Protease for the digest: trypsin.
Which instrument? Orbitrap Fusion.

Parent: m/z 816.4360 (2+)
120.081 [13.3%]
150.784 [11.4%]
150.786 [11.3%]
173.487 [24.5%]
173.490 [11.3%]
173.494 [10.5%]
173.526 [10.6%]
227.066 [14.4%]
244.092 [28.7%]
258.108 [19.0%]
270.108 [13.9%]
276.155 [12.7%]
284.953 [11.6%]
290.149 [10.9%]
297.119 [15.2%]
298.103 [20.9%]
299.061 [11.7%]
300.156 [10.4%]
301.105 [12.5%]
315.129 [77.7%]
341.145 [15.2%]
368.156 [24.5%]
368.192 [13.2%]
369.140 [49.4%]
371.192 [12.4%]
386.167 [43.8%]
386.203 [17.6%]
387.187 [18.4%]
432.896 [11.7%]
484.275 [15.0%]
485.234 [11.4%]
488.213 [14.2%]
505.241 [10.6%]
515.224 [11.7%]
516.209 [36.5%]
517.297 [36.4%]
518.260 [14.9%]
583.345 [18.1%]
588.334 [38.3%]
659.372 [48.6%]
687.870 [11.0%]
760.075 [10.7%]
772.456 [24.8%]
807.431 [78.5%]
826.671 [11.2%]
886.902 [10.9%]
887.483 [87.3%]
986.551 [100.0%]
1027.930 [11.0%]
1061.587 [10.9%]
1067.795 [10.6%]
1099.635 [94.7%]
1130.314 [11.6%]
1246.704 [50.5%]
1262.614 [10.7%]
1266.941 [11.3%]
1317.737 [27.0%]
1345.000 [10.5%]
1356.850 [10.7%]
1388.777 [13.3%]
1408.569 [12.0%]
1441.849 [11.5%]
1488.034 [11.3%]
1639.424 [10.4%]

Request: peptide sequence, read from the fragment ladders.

The precursor sits at m/z 816.4360 with charge 2+, so the neutral mass is 1630.857 Da.

y series, read from the C-terminus, starting from water plus a proton (19.018):
y2 276.155: +257.137 = maybe E + K, or R + T; order not shown
y4 517.297: +241.142 = maybe L/I + Q; order not shown
y5 588.334: +71.037 = A
y6 659.372: +71.038 = A
y7 772.456: +113.084 = L/I
y8 887.483: +115.027 = D
y9 986.551: +99.068 = V
y10 1099.635: +113.084 = L/I
y11 1246.704: +147.069 = F
y12 1317.737: +71.033 = A
y13 1388.777: +71.040 = A
From the last y ion to the whole peptide (MH+): 243.09 = maybe D + Q, or E + N, or G + W; order not shown

The b ladder begins at 1.007 (a proton) and is read from the N-terminus:
b2 244.092: +243.085 = maybe D + Q, or E + N, or G + W; order not shown
b3 315.129: +71.037 = A
b4 386.167: +71.038 = A

These steps get as far as [243.085]AAFLVDLAA[241.142][257.137], leaving the gaps open. L is written for L/I.

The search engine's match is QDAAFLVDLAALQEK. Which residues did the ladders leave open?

243.085 = QD (calculated 243.086)
241.142 = LQ (calculated 241.143)
257.137 = EK (calculated 257.138)
Peptide mass: 1630.857 Da (calculated).

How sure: confident, 99%
Identified fragments: imm(F) at 120.08, b2-NH3 at 227.07, b2 at 244.09, int. QE at 258.11, y2 at 276.16, int. AAF at 290.15, b3-H2O at 297.12, b3-NH3 at 298.10, int. DLA at 300.16, b3 at 315.13, b4-H2O at 368.16, b4-NH3 at 369.14, int. LQE at 371.19, b4 at 386.17, y3-H2O at 386.20, y3-NH3 at 387.19, b5-H2O at 515.22, b5-NH3 at 516.21, y4 at 517.30, y5 at 588.33, y6 at 659.37, y7 at 772.46, parent-H2O++ at 807.43, y8 at 887.48, y9 at 986.55, y10 at 1099.64, y11 at 1246.70, y12 at 1317.74, y13 at 1388.78